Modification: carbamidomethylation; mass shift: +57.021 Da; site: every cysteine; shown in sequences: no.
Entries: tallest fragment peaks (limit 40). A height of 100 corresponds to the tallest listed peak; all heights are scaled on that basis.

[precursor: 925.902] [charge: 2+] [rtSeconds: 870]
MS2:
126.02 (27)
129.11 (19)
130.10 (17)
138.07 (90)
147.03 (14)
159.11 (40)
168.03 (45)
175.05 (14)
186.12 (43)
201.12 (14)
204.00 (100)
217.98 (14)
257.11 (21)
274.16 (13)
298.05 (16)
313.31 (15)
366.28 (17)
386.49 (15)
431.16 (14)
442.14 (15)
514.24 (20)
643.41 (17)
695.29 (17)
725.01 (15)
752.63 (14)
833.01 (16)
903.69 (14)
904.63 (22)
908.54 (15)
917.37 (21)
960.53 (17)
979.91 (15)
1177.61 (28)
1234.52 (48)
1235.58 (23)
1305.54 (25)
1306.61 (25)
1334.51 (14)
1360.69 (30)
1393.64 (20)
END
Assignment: WSGQSAGGCGNFQETHK - 99%
Modifications: only the fixed ones
Calculated monoisotopic mass: 1849.7802 Da
Matched intensity: 31%
Cleavages seen: 8 of 16
Observed mass: 1849.789 Da
Residues the ladder does not order: G3-S5, G8-C9, G10-Q13, E14-H16
Annotation: y1-H2O at 129.11, y1 at 147.03, b2-NH3 at 257.11, b2 at 274.16, a4 at 431.16, b4-NH3 at 442.14, y4 at 514.24, y16^2+ at 833.01, y8 at 960.53, y10 at 1177.61, y11 at 1234.52, y11 M+1 at 1235.58, y12 at 1305.54, y12 M+1 at 1306.61

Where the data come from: This one is from Sus scrofa domesticus. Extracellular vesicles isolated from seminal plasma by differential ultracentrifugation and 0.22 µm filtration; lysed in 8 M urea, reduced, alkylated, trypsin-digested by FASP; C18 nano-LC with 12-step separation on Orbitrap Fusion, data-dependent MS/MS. Recorded for this sample: strain: Yorkshire; material: seminal plasma extracellular vesicles; extract: ultracentrifugation-isolated vesicles, urea lysis, FASP trypsin digest. Digestion protease: trypsin. Tandem mass spectra were obtained on Orbitrap Fusion by means of HCD fragmentation. The fragment scans are low resolution (about ±0.5 m/z).